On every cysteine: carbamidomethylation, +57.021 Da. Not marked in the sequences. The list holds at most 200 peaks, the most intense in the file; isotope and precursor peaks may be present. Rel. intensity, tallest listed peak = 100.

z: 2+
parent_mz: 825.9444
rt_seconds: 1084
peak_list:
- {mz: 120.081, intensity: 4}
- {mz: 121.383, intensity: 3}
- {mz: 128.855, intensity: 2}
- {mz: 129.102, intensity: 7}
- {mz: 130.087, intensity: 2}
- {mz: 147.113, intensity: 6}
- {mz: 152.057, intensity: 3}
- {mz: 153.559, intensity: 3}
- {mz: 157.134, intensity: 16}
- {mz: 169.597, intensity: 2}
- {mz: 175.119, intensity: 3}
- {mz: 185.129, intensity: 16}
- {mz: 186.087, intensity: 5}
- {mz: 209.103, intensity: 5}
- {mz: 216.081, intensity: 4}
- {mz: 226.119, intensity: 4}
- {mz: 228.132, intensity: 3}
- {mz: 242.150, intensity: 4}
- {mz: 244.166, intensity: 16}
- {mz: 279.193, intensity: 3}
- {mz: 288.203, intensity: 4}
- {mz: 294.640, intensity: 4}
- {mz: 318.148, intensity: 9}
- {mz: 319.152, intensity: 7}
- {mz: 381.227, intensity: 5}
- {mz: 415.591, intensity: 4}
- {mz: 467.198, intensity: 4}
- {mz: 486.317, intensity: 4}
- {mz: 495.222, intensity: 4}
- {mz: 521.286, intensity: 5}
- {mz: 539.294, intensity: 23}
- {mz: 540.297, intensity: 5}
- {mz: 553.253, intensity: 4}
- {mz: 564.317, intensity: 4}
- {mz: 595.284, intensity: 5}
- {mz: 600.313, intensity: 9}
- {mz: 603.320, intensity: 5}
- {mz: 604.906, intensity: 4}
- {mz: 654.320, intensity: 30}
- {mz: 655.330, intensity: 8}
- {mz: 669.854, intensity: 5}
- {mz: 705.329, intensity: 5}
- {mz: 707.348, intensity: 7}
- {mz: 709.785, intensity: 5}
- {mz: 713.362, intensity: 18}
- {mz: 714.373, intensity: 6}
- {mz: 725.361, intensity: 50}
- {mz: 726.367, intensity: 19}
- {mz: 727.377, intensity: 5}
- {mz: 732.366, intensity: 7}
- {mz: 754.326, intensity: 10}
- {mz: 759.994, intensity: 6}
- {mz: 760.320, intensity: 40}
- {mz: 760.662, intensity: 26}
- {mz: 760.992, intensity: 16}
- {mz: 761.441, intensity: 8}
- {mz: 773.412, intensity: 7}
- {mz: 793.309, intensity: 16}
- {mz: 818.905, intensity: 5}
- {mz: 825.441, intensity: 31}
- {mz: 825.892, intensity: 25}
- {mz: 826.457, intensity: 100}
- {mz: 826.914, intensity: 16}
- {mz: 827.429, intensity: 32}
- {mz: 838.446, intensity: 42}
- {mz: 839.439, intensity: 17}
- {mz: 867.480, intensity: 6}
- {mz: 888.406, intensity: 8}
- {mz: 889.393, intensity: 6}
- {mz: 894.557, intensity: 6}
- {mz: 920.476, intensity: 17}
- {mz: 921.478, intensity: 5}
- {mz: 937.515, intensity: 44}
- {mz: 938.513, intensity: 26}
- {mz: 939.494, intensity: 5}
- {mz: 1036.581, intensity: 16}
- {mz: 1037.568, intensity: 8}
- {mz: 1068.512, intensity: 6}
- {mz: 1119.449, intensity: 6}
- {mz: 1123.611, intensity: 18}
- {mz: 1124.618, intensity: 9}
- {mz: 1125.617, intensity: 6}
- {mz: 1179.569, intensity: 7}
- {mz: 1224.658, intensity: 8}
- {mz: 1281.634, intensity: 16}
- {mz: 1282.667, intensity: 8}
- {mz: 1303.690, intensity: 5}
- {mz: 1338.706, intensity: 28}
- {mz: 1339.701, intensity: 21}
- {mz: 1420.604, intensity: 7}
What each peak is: 147.11 (y1); 244.17 (y2); 381.23 (y3); 539.29 (y5); 654.32 (y6); 725.36 (y7); 838.45 (y8); 937.52 (y9); 1036.58 (y10); 1123.61 (y11); 1224.66 (y12); 1338.71 (y14); 669.85 (y14^2); 185.13 (b2); 129.10 (y1-18); 130.09 (y1-17); 521.29 (y5-18); 707.35 (y7-18); 920.48 (y9-17); 157.13 (a2); 186.09 (internal QG); 242.15 (internal LQ); 540.30 (y5 iso1); 655.33 (y6 iso1); 726.37 (y7 iso1); 727.38 (y7 iso2); 921.48 (y9-17 iso1); 938.51 (y9 iso1); 1124.62 (y11 iso1); 1125.62 (y11 iso2); 1339.70 (y14 iso1)
Sequence: ALQGGTSVVIAN(+0.98)GTHPK [almost certain]
Molecular formula: C71H119N21O24
Monoisotopic mass: 1649.8737 Da
Mass error: +0.3 ppm
Explained intensity: 44%
Backbone bonds with an ion: 13 of 16
Protein match: Delta-1-pyrroline-5-carboxylate synthase (ALDH18A1, P54886)
Protein's organism: Homo sapiens
Neutral mass: 1649.874 Da

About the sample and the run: The sample is from Homo sapiens. The sample: run type: fraction series; strain: Hep3B; material: cells; health: hepatocellular carcinoma; method: Q Exactive, data-dependent LC-MS/MS; fraction: fraction 2. Fragmentation: HCD.